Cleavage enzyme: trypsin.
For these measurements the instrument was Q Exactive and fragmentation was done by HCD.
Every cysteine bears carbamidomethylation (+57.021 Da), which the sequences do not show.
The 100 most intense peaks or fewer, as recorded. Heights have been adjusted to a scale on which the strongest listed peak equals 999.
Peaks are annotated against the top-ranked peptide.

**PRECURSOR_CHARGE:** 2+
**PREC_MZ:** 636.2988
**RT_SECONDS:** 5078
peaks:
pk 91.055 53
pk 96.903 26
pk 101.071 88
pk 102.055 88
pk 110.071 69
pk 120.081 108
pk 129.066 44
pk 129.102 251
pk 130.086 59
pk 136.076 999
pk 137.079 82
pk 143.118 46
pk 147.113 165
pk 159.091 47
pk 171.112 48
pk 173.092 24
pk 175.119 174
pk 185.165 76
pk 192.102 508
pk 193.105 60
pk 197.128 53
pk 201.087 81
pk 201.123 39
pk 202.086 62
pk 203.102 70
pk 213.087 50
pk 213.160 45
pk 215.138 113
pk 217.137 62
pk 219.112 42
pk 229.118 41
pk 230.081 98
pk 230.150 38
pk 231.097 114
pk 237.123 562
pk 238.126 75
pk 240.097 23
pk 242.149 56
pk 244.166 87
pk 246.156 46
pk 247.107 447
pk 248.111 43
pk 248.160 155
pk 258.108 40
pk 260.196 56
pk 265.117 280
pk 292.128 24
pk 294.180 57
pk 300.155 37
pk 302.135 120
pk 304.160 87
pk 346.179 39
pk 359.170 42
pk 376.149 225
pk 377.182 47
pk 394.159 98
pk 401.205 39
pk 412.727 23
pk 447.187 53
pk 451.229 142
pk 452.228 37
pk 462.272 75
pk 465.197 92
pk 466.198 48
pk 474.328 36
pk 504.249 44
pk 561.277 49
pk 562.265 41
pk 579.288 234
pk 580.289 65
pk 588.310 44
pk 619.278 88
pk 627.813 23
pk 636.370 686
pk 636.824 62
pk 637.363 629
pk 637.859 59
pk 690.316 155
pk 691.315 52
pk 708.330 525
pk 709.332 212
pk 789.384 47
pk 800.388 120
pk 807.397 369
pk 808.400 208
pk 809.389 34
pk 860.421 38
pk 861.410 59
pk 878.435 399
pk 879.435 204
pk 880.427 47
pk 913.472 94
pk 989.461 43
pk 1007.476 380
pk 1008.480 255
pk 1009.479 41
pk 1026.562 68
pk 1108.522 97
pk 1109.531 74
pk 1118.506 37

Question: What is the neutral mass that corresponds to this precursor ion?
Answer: From (m/z − 1.00728) × 2 we get 1270.583 Da.

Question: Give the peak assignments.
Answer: immonium Q at 101.071 | immonium E at 102.055 | immonium F at 120.081 | immonium Y at 136.076 | immonium Y M+1 at 137.079 | int(AV-28) at 143.118 | int(AV) at 171.112 | int(EA-28) at 173.092 | int(EA) at 201.087 | int(VE-28) at 201.123 | int(TE-28) at 203.102 | int(TE-18) at 213.087 | int(VE) at 229.118 | int(TE) at 231.097 | a2 at 237.123 | a2 M+1 at 238.126 | int(EQ-18) at 240.097 | b2-18 at 247.107 | b2-18 M+1 at 248.111 | int(EQ) at 258.108 | b2 at 265.117 | int(EAV) at 300.155 | int(TEA) at 302.135 | y2 at 304.160 | b3-18 at 376.149 | b3 at 394.159 | int(TEAV) at 401.205 | b4-18 at 447.187 | y3 at 451.229 | y3 M+1 at 452.228 | b4 at 465.197 | b4 M+1 at 466.198 | y4-18 at 561.277 | y4-17 at 562.265 | y4 at 579.288 | y4 M+1 at 580.289 | y5-18 at 690.316 | y5-18 M+1 at 691.315 | y5 at 708.330 | y5 M+1 at 709.332 | y6-18 at 789.384 | y6 at 807.397 | y6 M+1 at 808.400 | y7-18 at 860.421 | y7-17 at 861.410 | y7 at 878.435 | y7 M+1 at 879.435 | y8-18 at 989.461 | y8 at 1007.476 | y8 M+1 at 1008.480 | y8 M+2 at 1009.479 | y9 at 1108.522 | y9 M+1 at 1109.531

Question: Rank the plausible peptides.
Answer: YTEAVEQFRE
Probability: 0.99

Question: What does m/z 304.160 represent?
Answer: The identity of the m/z 304.160 peak is y2: the last 2 residues (RE), charge 1+.

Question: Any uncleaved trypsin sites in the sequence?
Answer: Cleavage was missed after R9, for a total of 1.

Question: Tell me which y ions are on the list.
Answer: y2, y3, y4, y5, y6, y7, y8 and y9.